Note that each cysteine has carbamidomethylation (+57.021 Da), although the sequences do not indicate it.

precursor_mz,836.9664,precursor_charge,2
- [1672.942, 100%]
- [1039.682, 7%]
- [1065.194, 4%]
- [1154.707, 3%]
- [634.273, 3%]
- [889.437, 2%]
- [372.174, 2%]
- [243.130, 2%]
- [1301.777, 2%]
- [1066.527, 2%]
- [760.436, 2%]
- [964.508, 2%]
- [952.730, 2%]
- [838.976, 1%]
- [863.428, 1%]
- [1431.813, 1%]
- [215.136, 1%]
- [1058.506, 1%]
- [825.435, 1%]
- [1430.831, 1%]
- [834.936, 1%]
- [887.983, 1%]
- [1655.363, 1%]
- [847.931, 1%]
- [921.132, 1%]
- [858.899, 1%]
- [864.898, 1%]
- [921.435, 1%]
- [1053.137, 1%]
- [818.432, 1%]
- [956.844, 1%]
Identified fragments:
y9	1039.682
y10 +D	1154.707
y11 +F	1301.777
y12 +E	1430.831
b2 +LE	243.130
b3 +E	372.174
b5 +FD	634.273
a2	215.136
parent	1672.942
Hits:
- LEEFDPELLTLIIK - 0.90
Mods: none
Monoisotopic mass: 1671.9335 Da
Share of listed intensity explained: 79%
Bonds covered: 4 of 13
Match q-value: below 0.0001
Protein's organism: Cuniculiplasma divulgatum
Residues the ladder does not order: L1-E2, P6-K14

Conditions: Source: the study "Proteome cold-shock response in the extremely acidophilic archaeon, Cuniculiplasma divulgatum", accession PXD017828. Sample: Cuniculiplasma divulgatum. Conditions of this sample: strain: S5 (JCM 30642T); material: cells; medium: modified DSMZ medium 88. Protease: trypsin.